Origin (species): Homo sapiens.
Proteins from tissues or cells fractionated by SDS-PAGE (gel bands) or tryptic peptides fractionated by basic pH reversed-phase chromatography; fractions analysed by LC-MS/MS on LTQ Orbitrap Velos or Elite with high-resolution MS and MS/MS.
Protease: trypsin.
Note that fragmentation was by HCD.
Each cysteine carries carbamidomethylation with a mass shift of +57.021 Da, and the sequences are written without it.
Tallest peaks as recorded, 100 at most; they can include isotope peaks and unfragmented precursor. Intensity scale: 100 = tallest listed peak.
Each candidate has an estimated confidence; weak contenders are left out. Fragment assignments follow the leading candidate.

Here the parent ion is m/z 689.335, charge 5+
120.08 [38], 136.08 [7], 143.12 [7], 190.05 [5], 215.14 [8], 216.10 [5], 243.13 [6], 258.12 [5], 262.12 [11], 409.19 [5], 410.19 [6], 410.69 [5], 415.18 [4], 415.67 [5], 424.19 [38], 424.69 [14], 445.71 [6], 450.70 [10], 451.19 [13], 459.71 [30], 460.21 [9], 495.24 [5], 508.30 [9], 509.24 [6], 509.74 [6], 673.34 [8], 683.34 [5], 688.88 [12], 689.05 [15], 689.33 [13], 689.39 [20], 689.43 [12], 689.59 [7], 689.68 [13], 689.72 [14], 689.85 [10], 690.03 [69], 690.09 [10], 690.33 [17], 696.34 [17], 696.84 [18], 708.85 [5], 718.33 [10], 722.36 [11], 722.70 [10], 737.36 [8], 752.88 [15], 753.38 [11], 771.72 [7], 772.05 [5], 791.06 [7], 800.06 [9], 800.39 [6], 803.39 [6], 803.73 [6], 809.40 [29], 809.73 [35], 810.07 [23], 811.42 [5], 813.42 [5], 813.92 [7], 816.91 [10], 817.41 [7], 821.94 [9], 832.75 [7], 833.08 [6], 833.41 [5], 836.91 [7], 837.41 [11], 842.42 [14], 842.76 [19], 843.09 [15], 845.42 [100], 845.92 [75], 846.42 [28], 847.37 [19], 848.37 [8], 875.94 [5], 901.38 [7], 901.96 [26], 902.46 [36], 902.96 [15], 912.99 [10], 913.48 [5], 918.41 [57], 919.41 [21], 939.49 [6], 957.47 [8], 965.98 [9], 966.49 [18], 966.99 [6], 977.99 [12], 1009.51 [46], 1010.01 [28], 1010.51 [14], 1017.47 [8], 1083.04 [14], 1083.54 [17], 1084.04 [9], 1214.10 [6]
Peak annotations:
y(10)++: 696.34
y(11)++: 752.88
y(12)++: 816.91
y(13)++: 845.42
y(14)++: 901.96
y(15)++: 965.98
y(16)++: 1009.51
y(16)+++: 673.34
y(17)++: 1083.04
y(17)+++: 722.36
y(20)+++: 809.40
y(21)+++: 842.42
b(6): 718.33
b(7): 847.37
b(7)++: 424.19
b(8): 918.41
b(8)++: 459.71
b(9): 1017.47
b(9)++: 509.24
y(13)-CH4SO++: 813.42
y(13)-NH3++: 836.91
y(15)-NH3++: 957.47
b(7)-H2O++: 415.18
b(7)-NH3++: 415.67
b(8)-NH3: 901.38
b(8)-H2O++: 450.70
b(8)-NH3++: 451.19
a(6): 690.33
precursor^5: 689.33
internal SQ: 216.10
internal WA: 258.12
internal GGF: 262.12
internal GGFF: 409.19
imm. F: 120.08
imm. Y: 136.08
b(7)++ isotope: 424.69
b(8)++ isotope: 460.21
b(9)++ isotope: 509.74
y(10)++ isotope: 696.84
y(17)+++ isotope: 722.70
y(11)++ isotope: 753.38
y(20)+++ isotope: 809.73
y(20)+++ 2nd isotope: 810.07
y(13)-CH4SO++ isotope: 813.92
y(12)++ isotope: 817.41
y(13)-NH3++ isotope: 837.41
y(21)+++ isotope: 842.76
y(21)+++ 2nd isotope: 843.09
y(13)++ isotope: 845.92
y(13)++ 2nd isotope: 846.42
b(7) isotope: 848.37
y(14)++ isotope: 902.46
y(14)++ 2nd isotope: 902.96
b(8) isotope: 919.41
y(15)++ isotope: 966.49
y(15)++ 2nd isotope: 966.99
y(16)++ isotope: 1010.01
y(16)++ 2nd isotope: 1010.51
y(17)++ isotope: 1083.54
y(17)++ 2nd isotope: 1084.04
Likeliest peptide: FRQDGNEAVGGFFSQIGQLYM[+15.9949]VHHLWAYR
Match confidence: 99%
Cleavages seen: 12 of 28
Order not fixed by the main ion series: F1-N6, G10-F12, Y20-R29